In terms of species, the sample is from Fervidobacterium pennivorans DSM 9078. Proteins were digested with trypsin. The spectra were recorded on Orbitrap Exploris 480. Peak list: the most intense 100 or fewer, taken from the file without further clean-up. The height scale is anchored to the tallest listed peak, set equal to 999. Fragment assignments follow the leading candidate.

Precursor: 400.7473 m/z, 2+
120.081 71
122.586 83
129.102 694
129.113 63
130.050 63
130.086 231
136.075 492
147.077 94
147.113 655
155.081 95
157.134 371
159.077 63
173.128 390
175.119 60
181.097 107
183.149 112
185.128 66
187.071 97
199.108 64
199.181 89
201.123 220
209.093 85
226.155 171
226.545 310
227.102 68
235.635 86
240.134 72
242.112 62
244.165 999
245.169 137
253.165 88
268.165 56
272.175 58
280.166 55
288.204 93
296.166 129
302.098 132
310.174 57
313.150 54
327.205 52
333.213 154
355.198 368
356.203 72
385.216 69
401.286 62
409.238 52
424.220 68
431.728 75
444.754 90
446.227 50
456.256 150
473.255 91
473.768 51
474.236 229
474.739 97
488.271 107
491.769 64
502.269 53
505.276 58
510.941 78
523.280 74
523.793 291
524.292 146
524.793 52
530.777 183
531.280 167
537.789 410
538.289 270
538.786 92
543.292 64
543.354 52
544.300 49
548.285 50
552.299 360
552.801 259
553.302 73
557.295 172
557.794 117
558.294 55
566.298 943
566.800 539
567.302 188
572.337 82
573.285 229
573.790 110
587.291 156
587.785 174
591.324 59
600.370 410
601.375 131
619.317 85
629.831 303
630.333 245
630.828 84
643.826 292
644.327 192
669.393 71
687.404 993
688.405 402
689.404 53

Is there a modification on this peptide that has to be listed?
Negative.

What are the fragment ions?
* 147.11 = y1 +K
* 333.21 = y3 +SV
* 543.35 = y5 +PL
* 272.18 = y5++
* 600.37 = y6 +G
* 687.40 = y7 +S
* 201.12 = b2 +IS
* 355.20 = b4 +GP
* 129.10 = y1-H2O
* 130.09 = y1-NH3
* 669.39 = y7-H2O
* 240.13 = b3-H2O
* 173.13 = a2
* 327.21 = a4
* 242.11 = int. SGP
* 268.17 = int. GPL
* 356.20 = b4 M+1
* 601.38 = y6 M+1
* 688.41 = y7 M+1
* 689.40 = y7 M+2

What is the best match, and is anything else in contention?
ISGPLSVK (confident, 99%)